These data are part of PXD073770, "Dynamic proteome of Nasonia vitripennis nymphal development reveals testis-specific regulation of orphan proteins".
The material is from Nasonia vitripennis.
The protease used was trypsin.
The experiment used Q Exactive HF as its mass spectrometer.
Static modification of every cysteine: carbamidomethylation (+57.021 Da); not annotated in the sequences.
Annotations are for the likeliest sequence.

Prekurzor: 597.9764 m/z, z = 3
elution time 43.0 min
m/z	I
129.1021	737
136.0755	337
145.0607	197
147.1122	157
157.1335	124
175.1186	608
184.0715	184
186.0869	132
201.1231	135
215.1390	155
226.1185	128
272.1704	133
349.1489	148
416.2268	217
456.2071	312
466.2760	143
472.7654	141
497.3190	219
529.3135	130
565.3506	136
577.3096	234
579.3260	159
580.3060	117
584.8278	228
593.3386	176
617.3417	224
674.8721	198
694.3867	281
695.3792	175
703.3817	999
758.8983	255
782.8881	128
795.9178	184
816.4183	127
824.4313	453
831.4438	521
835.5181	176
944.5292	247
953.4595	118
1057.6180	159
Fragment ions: y1 = 175.1186 | y3 = 466.2760 | y5 = 694.3867 | y6 = 831.4438 | y6^2+ = 416.2268 | y7 = 944.5292 | y7^2+ = 472.7654 | y8 = 1057.6180 | y8^2+ = 529.3135 | y9^2+ = 593.3386 | y10^2+ = 674.8721 | y11^2+ = 703.3817 | y13^2+ = 795.9178 | y14^2+ = 824.4313 | b2 = 145.0607 | y9-NH3^2+ = 584.8278 | y12-NH3^2+ = 758.8983 | b3-H2O = 184.0715 | int. GQ = 186.0869 | int. QGY = 349.1489 | immonium Y = 136.0755
Interpretation: GSGGQGYQLLHEVYKR - confident
Formula: C79H122N24O24
Calculated monoisotopic mass: 1790.9064 Da
Bond coverage: 11 of 15
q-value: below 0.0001
Protein match: Venom dipeptidyl peptidase 4 (A0A7M7Q3U4)
Species: Nasonia vitripennis
Measured neutral mass: 1790.907 Da
Residues the ladder does not order: G1-S2, G4-Q5, E12-V13, Y14-K15